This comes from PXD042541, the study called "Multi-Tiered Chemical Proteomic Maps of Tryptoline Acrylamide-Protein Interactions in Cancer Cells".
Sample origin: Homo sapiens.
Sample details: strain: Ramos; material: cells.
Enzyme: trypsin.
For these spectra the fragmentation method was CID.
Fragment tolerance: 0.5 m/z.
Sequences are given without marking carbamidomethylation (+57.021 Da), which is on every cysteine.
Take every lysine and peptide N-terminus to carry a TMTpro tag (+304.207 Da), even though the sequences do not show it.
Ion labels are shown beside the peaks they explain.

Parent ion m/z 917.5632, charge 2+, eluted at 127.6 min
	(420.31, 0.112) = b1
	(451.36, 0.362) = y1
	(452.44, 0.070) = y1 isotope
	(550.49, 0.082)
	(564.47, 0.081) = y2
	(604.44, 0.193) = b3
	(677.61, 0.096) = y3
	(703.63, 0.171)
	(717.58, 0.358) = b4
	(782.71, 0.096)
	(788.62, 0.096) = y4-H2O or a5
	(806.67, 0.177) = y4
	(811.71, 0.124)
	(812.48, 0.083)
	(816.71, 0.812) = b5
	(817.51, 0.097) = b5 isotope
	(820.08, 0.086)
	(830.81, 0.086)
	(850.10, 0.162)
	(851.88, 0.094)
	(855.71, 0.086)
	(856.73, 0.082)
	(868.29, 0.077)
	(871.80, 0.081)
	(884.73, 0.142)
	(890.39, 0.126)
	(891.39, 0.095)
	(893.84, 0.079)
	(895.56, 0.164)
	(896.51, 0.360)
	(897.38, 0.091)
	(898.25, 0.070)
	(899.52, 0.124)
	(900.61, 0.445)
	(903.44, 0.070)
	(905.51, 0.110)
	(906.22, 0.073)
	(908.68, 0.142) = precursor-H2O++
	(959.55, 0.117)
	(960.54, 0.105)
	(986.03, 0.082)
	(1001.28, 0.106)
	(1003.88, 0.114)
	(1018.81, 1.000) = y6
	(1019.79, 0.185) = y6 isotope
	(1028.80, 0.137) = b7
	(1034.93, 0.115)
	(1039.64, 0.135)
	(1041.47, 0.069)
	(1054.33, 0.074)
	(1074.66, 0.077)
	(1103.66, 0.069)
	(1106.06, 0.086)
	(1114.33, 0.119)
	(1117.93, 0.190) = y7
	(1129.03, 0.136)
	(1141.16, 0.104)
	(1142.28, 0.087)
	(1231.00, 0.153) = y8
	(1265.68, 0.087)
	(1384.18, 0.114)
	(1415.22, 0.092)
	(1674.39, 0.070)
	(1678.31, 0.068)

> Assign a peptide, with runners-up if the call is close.
- DLALVPDELLK: confident

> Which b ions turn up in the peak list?
b1, b3, b4, b5 and b7.